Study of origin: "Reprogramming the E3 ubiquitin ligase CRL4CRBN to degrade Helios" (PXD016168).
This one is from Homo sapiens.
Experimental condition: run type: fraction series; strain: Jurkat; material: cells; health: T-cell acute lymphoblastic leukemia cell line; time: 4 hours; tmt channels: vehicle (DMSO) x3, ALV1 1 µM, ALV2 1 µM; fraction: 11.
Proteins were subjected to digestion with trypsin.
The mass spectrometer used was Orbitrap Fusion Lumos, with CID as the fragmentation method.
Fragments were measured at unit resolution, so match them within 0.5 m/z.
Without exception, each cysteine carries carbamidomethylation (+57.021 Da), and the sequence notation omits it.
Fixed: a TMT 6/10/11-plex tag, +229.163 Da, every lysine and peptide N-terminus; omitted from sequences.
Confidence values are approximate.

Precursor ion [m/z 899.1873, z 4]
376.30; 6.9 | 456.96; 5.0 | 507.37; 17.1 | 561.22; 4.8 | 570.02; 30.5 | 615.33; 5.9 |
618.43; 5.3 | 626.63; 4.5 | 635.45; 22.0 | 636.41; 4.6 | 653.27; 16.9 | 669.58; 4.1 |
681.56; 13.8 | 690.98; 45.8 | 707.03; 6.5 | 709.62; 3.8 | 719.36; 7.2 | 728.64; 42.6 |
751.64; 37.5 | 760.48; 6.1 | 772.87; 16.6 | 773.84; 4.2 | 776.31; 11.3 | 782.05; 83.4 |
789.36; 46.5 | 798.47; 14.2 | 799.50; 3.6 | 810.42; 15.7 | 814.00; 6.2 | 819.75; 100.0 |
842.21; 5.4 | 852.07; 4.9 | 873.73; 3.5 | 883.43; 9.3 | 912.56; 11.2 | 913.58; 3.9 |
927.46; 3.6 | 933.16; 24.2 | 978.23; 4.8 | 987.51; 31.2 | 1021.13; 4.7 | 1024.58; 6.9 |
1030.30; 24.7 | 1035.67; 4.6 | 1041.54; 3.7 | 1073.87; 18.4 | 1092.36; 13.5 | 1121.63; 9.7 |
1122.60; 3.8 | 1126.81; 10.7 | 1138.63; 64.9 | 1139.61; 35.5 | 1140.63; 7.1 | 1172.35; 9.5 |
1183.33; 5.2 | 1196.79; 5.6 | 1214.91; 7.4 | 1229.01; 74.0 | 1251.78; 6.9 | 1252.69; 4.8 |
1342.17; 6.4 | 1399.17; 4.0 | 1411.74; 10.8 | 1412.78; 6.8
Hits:
1. NARPEDLM(ox)NMQHCNLLCLPENYQMK [uncertain, 55%]
2. NARPEDLMNM(ox)QHCNLLCLPENYQMK [uncertain, 45%]
Same sequence; the site is what is uncertain.
Taxon: Homo sapiens; Precursor neutral mass: 3592.720 Da
Assigned peaks (best match): y1 at 376.30, y2 at 507.37, y7(2+) at 570.02, y3-NH3 at 618.43, y3 at 635.45, y3 iso1 at 636.41, b14(3+) at 653.27, b15(3+) at 690.98, b16(3+) at 728.64, b17(3+) at 782.05, y4 at 798.47, y4 iso1 at 799.50, b18(3+) or y11(2+) at 819.75, y5 or b6 at 912.56, b21(3+) or y20(3+) at 933.16, b22(3+) at 987.51, y6-NH3 at 1024.58, b15(2+) at 1035.67, y6 at 1041.54, b24(3+) at 1073.87, b16(2+) at 1092.36, y7-NH3 at 1121.63, y7-NH3 iso1 at 1122.60, y7 at 1138.63, y7 iso1 at 1139.61, b17(2+) at 1172.35, b18(2+) at 1229.01, y8 at 1251.78, y8 iso1 at 1252.69, y9 at 1411.74, y9 iso1 at 1412.78